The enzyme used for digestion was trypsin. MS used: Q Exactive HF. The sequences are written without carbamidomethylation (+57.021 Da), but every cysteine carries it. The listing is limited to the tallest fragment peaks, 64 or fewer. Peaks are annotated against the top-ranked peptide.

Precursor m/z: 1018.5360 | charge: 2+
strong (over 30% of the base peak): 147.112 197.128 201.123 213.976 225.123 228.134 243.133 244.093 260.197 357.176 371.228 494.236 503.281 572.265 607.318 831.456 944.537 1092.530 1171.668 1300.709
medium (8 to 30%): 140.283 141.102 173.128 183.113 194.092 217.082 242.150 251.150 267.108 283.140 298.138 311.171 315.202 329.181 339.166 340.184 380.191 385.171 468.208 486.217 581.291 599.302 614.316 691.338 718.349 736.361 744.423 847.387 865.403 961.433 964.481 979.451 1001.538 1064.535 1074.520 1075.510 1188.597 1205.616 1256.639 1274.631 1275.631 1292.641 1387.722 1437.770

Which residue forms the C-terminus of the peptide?
It is lysine (K).

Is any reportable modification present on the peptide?
No, none to report.

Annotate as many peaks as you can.
y1 147.11
y2 260.20
y4 503.28
y6 744.42
y7 831.46
y8 944.54
y10 1171.67
y11 1300.71
y12 1437.77
b2 243.13
b4 486.22
b5 599.30
b6 736.36
b7 865.40
b8 979.45
b9 1092.53
b10 1205.62
b11 1292.64
y3-18 371.23
y5-17 614.32
b2-18 225.12
b4-18 468.21
b5-18 581.29
b6-18 718.35
b7-18 847.39
b8-18 961.43
b9-18 1074.52
b9-17 1075.51
b10-17 1188.60
b11-18 1274.63
b11-17 1275.63
b12-18 1387.72
a9 1064.54
IS-28 internal 173.13
IS-18 internal 183.11
IS internal 201.12
NL internal 228.13
LQ internal 242.15
EN internal 244.09
LH internal 251.15
HE internal 267.11
SLQ-18 internal 311.17
SLQ internal 329.18
LEN-18 internal 339.17
LEN internal 357.18
LHE internal 380.19
ENLH internal 494.24

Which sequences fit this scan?
ELENLHENLISLQNELK, 98%